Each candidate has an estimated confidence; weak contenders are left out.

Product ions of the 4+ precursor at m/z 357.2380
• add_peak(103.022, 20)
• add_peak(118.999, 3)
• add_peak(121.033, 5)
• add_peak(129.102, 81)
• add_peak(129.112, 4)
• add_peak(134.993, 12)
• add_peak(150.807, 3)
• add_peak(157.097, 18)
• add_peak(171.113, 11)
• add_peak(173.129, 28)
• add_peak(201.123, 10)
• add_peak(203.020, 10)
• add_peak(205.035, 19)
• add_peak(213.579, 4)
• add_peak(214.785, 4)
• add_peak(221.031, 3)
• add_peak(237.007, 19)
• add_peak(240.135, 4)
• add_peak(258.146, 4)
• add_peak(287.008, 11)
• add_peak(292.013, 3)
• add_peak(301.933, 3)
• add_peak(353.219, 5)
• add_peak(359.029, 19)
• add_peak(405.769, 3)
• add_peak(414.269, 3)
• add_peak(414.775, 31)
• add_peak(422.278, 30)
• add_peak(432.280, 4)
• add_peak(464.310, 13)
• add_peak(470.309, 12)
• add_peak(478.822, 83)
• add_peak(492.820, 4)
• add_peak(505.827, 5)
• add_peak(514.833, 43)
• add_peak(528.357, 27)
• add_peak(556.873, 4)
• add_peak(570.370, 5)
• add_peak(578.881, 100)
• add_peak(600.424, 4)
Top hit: IGVTVLSRILARK
Confidence: 99%
Alternative assignments: n/a
PTMs: none | Formula: C64H120N20O16 | Monoisotopic mass: 1424.9191 Da | Mass error: +2.6 ppm | Backbone bonds with an ion: 7 of 12 | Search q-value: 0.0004 | Measured neutral mass: 1424.923 Da | Order not shown by the fragments: I1-G2, S7-R8, L10-K13
Annotation: 600.424 is y_5, 422.278 is y_7++, 478.822 is y_8++, 528.357 is y_9++, 578.881 is y_10++, 171.113 is b_2, 470.309 is b_9++, 129.102 is y_1-H2O, 570.370 is y_10-NH3++, 353.219 is b_4-H2O, 157.097 is internal GV, 173.129 is internal VT-CO, 201.123 is internal VT, 240.135 is internal GVT-H2O, 258.146 is internal GVT, 129.112 is imm(R)

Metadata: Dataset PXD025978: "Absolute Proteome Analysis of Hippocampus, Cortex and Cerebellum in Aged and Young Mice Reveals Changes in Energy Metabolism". Organism of origin: Mus musculus. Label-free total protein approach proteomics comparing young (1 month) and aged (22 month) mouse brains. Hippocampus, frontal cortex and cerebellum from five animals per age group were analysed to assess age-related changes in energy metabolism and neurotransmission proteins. Sample conditions: strain: C57BL/10J; extract: SDS lysate, MED FASP LysC and trypsin digest. For digestion, trypsin was used. For these measurements the instrument was Q Exactive HF and fragmentation was done by HCD.